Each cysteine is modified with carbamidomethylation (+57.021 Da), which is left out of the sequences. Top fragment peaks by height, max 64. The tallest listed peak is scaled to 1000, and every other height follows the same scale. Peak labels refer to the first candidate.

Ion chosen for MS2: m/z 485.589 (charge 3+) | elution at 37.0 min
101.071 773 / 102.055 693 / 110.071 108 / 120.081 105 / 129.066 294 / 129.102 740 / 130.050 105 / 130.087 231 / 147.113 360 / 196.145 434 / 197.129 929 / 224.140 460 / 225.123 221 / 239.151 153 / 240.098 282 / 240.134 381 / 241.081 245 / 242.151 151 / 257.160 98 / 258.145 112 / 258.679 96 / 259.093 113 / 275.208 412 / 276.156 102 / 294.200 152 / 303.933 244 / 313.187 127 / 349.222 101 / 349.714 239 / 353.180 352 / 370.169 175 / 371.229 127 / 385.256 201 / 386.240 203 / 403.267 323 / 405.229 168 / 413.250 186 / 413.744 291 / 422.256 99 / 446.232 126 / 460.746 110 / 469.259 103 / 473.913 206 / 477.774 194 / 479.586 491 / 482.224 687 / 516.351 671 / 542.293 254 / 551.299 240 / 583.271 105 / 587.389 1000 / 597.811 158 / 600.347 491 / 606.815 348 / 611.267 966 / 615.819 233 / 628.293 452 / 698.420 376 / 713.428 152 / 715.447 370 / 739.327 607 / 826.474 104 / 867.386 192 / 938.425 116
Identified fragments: y1 +K = 147.113 | y2 +K = 275.208 | y3 +Q = 403.267 | y4 +L = 516.351 | y4(2+) = 258.679 | y5 +A = 587.389 | y5(2+) = 294.200 | y6 +Q = 715.447 | y7(2+) +Q = 422.256 | y9(2+) +EE = 551.299 | y10(2+) +E = 615.819 | b2 +[-17.0265]-QL = 225.123 | y1-H2O = 129.102 | y1-NH3 = 130.087 | y3-H2O = 385.256 | y3-NH3 = 386.240 | y6-NH3 = 698.420 | y6-NH3(2+) = 349.714 | y7-NH3 = 826.474 | y7-NH3(2+) = 413.744 | y8-H2O(2+) = 477.774 | y9-H2O(2+) = 542.293 | y10-H2O(2+) = 606.815 | a2 = 197.129 | p-H2O(3+) = 479.586 | int(EE-H2O) = 241.081 | int(LQ) = 242.151 | int(QK) = 257.160 | int(EE) = 259.093 | int(QAL) = 313.187 | Q immonium = 101.071 | E immonium = 102.055
Rank 1: [-17.0265]-QLEEEQQALQKK
Probability: 0.99
Could also be: -
Modifications: cyclisation to pyroglutamate on the N-terminus | Share of listed intensity explained: 57% | Backbone bonds with an ion: 9 of 11 | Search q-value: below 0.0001 | Source protein: Tropomyosin beta chain (Tpm2, P58774) | Species: Mus musculus | Measured neutral mass: 1453.745 Da | Stretches of unproven order: Q1-L2

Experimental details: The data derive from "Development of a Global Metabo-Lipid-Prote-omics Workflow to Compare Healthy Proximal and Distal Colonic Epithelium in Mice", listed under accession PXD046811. Source species: Mus musculus. Conditions of this sample: genotype: wild type; health: healthy. Enzyme: trypsin. Acquisition: HCD on Q Exactive HF-X.